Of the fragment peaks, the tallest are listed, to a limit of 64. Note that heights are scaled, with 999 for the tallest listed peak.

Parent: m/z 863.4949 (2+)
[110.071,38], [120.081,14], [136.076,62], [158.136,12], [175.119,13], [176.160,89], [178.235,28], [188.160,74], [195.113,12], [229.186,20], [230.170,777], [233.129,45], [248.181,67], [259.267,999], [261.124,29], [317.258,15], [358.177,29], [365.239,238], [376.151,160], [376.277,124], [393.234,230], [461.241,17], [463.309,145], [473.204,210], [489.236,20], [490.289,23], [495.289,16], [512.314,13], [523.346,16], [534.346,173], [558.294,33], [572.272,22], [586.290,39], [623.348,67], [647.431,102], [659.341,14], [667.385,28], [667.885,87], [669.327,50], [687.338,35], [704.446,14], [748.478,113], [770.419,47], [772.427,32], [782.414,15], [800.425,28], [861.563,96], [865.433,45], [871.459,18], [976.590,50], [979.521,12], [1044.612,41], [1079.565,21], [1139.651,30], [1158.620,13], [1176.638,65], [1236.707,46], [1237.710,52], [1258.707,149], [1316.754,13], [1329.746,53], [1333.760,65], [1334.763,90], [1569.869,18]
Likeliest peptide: (+229.16)-YPPYDLTLASK(+229.16)
P(correct): 0.99
Close rivals: none
Mods: a TMT 6/10/11-plex tag on the N-terminus and a TMT 6/10/11-plex tag on K11
Elemental formula: C76[13C]8H130N14[15N]2O22
Monoisotopic mass: 1724.9755 Da
Error: -0.1 ppm
Intensity explained: 57%
Bonds covered: 10 of 10
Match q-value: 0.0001
Organism: Bacillus subtilis
Observed mass: 1724.975 Da
Fragment annotation: 376.277 y1 | 463.309 y2 | 534.346 y3 | 647.431 y4 | 748.478 y5 | 861.563 y6 | 976.590 y7 | 1139.651 y8 | 1236.707 y9 | 1333.760 y10 | 667.385 y10²⁺ | 393.234 b1 | 490.289 b2 | 865.433 b5 | 1079.565 b7 | 365.239 a1 | 358.177 internal PPY | 376.151 internal PYD | 473.204 internal PPYD | 489.236 internal PYDL | 586.290 internal PPYDL | 687.338 internal PPYDLT | 136.076 imm Y | 230.170 whole tag | 1237.710 y9+i | 1334.763 y10+i

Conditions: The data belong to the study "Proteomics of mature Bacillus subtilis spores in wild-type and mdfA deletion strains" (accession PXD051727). organism=Bacillus subtilis PY79. The peptides come from proteins digested with trypsin. The instrument in this experiment was Orbitrap Fusion.